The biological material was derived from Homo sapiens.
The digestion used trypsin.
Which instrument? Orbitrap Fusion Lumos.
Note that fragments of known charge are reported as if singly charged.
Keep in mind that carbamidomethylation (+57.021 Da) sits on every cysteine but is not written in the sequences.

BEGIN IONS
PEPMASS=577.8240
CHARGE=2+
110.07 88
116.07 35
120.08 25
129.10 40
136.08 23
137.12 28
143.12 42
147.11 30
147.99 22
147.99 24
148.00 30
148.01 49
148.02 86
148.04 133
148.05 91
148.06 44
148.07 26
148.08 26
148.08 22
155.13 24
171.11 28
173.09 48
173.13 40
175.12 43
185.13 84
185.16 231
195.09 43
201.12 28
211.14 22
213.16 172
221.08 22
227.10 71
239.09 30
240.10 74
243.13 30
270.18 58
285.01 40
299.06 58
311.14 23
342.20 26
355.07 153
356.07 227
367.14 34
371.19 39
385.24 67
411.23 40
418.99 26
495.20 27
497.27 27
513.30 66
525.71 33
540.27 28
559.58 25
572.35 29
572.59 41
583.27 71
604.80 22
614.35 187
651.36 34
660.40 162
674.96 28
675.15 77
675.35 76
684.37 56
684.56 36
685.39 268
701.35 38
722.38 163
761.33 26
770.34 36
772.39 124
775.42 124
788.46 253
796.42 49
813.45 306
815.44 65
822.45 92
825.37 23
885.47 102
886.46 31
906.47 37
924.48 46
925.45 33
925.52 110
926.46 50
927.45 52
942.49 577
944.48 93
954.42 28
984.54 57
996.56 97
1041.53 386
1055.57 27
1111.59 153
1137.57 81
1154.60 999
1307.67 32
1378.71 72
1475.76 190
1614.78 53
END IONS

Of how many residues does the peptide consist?
Its length is 10 residues.

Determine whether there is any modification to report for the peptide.
Yes. The peptide carries the following: a heavy SILAC label on R10.

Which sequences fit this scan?
VLEQATQSLR[+10.0083]
Match probability: 99%

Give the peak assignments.
185.13 -> y1; 185.16 -> a2; 213.16 -> b2; 342.20 -> b3; 371.19 -> LEQ internal; 385.24 -> y3; 513.30 -> y4; 614.35 -> y5; 685.39 -> y6; 796.42 -> y7-NH3; 813.45 -> y7; 924.48 -> y8-H2O; 925.45 -> y8-NH3; 942.49 -> y8; 1055.57 -> y9

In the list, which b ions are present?
b2 and b3.

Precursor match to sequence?
Expected m/z 577.8238; deviation +0.3 ppm.

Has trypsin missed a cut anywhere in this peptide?
Missed sites: 0.

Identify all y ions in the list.
y1, y3, y4, y5, y6, y7, y8 and y9.